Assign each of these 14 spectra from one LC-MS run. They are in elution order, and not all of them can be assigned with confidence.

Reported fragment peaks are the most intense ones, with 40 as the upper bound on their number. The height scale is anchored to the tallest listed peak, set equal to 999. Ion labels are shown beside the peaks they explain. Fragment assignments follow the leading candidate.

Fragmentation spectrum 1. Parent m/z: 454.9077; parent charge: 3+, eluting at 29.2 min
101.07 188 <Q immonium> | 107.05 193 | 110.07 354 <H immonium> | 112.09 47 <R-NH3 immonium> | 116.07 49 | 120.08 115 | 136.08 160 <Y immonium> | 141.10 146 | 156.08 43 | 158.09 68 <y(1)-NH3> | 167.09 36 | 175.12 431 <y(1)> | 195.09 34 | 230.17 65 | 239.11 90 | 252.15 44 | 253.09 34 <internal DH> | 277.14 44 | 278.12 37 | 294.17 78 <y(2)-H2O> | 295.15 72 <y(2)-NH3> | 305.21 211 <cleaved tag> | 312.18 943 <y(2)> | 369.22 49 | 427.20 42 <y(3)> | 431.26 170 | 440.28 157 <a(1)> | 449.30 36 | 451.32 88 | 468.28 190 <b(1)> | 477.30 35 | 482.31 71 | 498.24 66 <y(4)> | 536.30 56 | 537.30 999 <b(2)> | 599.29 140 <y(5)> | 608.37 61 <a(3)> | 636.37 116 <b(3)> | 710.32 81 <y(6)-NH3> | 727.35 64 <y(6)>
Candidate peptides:
1. (tmtpro)-YS(-h2o)VQTADHR (prob. 90%)
Calculated mass: 1361.7013 Da
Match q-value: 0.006

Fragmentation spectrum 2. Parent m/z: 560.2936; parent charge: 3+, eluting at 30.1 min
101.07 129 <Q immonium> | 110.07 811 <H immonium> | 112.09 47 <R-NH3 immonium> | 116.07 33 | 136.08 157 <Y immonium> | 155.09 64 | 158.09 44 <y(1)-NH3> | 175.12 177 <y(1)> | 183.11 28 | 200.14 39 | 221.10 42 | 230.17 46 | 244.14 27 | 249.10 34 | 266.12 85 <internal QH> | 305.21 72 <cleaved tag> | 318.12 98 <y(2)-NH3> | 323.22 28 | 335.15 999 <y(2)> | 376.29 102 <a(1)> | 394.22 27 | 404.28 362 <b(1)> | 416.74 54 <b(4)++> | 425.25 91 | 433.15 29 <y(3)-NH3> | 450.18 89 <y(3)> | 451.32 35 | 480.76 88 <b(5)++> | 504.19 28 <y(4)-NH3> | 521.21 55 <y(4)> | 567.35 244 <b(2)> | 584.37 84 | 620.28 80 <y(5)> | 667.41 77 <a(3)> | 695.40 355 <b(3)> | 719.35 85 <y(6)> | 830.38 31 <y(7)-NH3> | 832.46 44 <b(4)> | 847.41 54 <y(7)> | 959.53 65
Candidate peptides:
1. (tmtpro)-VYQHQVVAN(deam)C(cam)R (prob. 99%)
Calculated mass: 1677.8582 Da
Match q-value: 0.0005

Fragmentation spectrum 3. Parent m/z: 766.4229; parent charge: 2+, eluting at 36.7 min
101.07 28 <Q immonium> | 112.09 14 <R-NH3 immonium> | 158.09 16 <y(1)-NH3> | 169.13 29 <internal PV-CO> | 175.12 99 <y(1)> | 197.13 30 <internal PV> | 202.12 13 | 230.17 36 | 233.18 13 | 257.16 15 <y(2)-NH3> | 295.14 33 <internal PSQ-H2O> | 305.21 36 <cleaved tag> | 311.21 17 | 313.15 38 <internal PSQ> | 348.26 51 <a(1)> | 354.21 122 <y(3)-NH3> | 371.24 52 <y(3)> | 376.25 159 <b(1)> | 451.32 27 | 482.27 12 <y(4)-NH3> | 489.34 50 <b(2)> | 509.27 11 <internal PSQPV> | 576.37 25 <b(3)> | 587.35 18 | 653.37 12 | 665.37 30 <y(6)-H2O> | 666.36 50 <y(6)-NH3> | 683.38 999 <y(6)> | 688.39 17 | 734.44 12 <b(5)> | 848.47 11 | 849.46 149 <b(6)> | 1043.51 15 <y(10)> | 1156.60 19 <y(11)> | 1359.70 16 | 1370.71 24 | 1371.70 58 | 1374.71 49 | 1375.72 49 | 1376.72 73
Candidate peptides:
1. (tmtpro)-ALSTGDPSQPVR (prob. 99%)
Calculated mass: 1530.8327 Da
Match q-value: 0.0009
Termini: one end was not made by the enzyme

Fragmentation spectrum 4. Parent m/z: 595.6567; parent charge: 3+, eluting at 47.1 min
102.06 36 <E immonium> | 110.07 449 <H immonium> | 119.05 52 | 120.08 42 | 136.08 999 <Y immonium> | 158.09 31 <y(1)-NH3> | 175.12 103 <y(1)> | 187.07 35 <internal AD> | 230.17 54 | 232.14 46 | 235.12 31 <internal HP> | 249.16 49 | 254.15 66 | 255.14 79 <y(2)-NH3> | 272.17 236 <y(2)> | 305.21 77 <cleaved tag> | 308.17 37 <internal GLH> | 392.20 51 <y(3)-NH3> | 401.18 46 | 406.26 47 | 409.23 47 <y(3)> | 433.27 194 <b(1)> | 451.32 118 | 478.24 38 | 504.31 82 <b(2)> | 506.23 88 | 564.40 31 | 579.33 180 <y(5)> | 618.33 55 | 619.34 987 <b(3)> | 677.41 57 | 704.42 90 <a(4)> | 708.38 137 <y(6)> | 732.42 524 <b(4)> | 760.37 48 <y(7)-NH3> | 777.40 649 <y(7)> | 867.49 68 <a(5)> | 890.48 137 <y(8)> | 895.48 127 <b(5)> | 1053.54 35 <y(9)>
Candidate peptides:
1. (tmtpro)-QADLYIS(-h2o)EGLHPR (prob. 90%)
Calculated mass: 1783.9542 Da
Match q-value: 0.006

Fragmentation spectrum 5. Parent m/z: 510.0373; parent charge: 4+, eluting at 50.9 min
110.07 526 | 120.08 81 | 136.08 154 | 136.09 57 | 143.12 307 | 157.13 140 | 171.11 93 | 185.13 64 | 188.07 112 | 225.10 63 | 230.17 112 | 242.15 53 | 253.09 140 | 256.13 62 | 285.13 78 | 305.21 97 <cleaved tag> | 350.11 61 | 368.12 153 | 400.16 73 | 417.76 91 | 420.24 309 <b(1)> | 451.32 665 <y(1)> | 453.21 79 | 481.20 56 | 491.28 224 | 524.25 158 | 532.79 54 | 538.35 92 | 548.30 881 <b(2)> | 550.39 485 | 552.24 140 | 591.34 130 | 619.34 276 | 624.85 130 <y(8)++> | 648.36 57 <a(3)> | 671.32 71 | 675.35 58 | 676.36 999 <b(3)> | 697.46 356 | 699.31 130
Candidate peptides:
1. (tmtpro)-N(deam)QQIARPSQEEK(tmtpro) (prob. 45%)

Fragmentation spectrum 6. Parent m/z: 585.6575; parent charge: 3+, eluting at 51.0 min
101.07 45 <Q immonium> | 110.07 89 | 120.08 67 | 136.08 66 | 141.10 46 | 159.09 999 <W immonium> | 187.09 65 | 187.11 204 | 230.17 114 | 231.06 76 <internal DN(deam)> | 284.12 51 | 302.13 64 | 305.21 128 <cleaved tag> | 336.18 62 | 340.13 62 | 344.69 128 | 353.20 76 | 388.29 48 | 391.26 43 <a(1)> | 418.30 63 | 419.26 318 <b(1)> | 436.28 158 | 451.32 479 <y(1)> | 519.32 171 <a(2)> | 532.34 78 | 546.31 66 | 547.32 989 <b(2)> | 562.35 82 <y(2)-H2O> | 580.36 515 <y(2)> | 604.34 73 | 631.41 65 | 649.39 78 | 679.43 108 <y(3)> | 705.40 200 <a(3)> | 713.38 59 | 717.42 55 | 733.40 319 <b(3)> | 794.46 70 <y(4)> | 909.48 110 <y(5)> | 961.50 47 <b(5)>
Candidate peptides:
1. (tmtpro)-NQWIDN(deam)VEK(tmtpro) (prob. 99%)
Calculated mass: 1753.9496 Da
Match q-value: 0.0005

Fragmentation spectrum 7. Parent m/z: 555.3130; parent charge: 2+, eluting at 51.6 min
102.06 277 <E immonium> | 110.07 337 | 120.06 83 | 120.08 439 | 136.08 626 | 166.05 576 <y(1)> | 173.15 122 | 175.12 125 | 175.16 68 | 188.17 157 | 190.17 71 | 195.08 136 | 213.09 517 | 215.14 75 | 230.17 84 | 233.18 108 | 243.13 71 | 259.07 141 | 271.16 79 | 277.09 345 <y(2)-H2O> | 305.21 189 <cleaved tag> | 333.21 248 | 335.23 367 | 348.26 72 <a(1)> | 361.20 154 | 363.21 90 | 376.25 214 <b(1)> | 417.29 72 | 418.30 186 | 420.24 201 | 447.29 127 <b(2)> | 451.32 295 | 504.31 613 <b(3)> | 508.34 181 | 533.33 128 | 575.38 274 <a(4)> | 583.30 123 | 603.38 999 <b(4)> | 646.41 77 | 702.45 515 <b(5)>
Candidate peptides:
1. (tmtpro)-AAGVVLEM(ox) (prob. 99%)
Calculated mass: 1108.6123 Da
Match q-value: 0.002
Termini: one end was not made by the enzyme

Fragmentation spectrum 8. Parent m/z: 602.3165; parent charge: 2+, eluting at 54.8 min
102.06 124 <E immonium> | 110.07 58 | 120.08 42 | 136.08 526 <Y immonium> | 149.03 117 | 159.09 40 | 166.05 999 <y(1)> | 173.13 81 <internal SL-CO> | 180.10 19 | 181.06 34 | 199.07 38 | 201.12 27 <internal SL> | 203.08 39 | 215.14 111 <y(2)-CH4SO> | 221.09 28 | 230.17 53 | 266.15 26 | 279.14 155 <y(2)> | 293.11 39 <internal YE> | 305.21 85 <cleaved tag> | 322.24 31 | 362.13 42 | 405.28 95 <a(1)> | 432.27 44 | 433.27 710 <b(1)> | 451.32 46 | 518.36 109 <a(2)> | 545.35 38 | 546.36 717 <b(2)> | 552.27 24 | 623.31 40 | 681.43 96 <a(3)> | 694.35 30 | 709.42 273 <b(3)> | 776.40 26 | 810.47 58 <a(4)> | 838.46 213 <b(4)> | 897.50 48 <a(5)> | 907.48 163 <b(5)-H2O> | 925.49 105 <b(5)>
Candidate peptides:
1. (tmtpro)-QLYESLM(ox) (prob. 99%)
Calculated mass: 1202.6178 Da
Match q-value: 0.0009
Termini: one end was not made by the enzyme

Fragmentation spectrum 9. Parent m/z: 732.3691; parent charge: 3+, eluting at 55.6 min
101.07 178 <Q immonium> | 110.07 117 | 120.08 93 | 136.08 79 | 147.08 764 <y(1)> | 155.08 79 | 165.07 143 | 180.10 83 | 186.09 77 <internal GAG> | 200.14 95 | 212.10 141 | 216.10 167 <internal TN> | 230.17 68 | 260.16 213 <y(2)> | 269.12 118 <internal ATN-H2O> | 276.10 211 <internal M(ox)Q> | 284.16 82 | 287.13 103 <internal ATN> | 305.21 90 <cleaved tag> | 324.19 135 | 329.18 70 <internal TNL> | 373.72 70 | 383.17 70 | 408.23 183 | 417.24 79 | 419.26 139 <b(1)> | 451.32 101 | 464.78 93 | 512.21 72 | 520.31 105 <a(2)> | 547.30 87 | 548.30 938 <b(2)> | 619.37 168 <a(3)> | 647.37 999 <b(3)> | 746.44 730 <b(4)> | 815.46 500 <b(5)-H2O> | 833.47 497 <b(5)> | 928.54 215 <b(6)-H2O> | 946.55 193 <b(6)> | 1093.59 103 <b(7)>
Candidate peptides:
1. (tmtpro)-NEVVSLM(ox)QAN(deam)GAGGATNLQ (prob. 70%)
2. (tmtpro)-NEVVSLM(ox)QANGAGGATN(deam)LQ (prob. 15%)

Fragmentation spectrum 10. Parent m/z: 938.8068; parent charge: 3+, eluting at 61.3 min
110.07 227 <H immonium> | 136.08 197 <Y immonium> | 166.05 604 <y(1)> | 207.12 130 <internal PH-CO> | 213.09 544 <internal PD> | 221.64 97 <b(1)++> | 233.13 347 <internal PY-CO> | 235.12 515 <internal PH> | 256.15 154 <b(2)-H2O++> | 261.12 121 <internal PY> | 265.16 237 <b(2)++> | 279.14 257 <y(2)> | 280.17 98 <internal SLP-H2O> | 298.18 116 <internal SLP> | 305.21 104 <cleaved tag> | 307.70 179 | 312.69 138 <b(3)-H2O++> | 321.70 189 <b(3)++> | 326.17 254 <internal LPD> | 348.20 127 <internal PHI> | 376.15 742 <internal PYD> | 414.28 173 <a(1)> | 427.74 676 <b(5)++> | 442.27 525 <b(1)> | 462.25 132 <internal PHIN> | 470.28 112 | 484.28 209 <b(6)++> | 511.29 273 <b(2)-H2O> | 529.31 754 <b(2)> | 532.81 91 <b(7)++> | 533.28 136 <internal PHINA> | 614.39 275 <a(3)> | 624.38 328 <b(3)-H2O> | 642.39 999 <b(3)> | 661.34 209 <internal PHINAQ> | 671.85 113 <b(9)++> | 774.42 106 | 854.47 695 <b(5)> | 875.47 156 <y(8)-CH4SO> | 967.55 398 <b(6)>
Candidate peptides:
1. (tmtpro)-HSLPDLPYDYGALEPHINAQIM(ox) (prob. 90%)
Calculated mass: 2813.4019 Da
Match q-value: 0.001
Termini: one end was not made by the enzyme

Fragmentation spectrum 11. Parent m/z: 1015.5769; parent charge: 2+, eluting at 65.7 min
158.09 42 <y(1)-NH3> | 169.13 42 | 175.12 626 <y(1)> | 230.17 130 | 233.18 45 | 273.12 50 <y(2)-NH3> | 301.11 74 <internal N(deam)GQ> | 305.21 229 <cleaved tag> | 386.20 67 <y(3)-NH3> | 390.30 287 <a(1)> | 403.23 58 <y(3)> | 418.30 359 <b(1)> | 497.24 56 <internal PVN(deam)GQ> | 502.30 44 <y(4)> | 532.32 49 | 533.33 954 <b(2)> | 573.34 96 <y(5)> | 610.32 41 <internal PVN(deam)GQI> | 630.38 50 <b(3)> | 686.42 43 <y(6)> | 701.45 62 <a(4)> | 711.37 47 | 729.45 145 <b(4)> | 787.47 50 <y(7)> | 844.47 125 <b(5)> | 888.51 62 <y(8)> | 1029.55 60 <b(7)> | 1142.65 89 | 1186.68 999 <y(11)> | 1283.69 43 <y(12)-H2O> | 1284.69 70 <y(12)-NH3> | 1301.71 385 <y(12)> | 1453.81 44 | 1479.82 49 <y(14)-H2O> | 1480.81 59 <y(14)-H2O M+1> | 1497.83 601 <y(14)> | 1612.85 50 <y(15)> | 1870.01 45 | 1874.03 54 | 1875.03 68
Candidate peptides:
1. (tmtpro)-IDPVN(deam)GQITTIAVLDR (prob. 99%)
Calculated mass: 2029.1380 Da
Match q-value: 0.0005

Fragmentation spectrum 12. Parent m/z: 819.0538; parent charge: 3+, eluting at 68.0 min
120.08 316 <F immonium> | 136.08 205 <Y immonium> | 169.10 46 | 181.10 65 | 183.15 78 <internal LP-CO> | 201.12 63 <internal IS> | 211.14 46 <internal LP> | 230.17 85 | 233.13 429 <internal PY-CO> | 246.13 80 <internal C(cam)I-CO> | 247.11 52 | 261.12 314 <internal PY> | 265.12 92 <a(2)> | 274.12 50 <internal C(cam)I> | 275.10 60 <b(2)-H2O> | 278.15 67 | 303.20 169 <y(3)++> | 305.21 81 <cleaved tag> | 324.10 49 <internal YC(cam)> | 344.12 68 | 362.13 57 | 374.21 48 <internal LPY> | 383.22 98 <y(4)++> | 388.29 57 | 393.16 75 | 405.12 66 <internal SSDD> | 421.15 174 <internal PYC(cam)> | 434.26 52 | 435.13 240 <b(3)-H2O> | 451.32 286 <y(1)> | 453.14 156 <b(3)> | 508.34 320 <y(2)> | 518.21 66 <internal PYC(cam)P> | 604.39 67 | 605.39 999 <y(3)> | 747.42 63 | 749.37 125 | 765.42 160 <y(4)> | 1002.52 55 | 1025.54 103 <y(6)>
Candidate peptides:
1. EYC(cam)ISSDDLFSLPYC(cam)PGK(tmtpro) (prob. 90%)
Calculated mass: 2454.1408 Da
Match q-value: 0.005

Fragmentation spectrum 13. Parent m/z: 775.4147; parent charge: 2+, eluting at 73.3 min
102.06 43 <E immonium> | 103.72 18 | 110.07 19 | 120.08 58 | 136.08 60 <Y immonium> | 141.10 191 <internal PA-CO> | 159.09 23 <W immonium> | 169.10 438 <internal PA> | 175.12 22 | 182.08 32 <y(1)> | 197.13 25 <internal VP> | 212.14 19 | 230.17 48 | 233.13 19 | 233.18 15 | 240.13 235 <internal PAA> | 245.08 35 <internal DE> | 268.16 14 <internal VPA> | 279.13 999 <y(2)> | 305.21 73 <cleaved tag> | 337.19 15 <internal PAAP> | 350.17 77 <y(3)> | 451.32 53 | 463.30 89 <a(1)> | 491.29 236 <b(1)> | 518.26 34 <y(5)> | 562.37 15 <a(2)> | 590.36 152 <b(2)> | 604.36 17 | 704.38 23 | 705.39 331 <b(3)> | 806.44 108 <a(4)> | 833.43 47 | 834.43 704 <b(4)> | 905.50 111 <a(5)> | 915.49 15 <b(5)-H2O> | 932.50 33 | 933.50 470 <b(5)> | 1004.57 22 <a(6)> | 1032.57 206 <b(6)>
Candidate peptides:
1. (tmtpro)-WVDEVVPAAPY (prob. 99%)
Calculated mass: 1548.8149 Da
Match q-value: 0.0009
Termini: one end was not made by the enzyme

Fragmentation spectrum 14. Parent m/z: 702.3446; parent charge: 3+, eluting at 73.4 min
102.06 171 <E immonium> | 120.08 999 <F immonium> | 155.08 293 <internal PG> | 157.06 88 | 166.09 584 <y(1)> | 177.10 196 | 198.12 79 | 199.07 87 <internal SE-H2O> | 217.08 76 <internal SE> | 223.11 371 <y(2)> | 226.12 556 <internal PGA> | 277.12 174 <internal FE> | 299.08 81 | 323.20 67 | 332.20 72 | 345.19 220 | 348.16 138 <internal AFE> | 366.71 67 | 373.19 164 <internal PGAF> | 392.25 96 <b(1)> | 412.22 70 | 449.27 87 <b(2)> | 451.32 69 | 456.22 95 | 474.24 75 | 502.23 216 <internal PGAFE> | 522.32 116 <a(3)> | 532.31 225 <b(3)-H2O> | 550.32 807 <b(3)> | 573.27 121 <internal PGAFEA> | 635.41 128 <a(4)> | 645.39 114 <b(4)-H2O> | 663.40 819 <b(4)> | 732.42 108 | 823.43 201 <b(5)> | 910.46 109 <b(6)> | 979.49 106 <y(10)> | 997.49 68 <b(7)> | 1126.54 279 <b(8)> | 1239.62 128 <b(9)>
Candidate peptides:
1. (tmtpro)-SGTIC(cam)SSELPGAFEAAGF (prob. 99%)
Calculated mass: 2104.0108 Da
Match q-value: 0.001
Termini: one end was not made by the enzyme

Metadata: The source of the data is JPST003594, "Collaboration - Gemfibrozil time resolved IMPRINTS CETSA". The sample derives from Homo sapiens. PC3 cells treated with gemfibrozil or DMSO, heat-challenged at several temperatures, soluble proteins digested, TMT16 labelled and pooled per temperature, fractionated offline, analysed on a Q Exactive. The sample: strain: PC3; fraction: 7. Digestion enzyme: trypsin. Instrument: Q Exactive, HCD.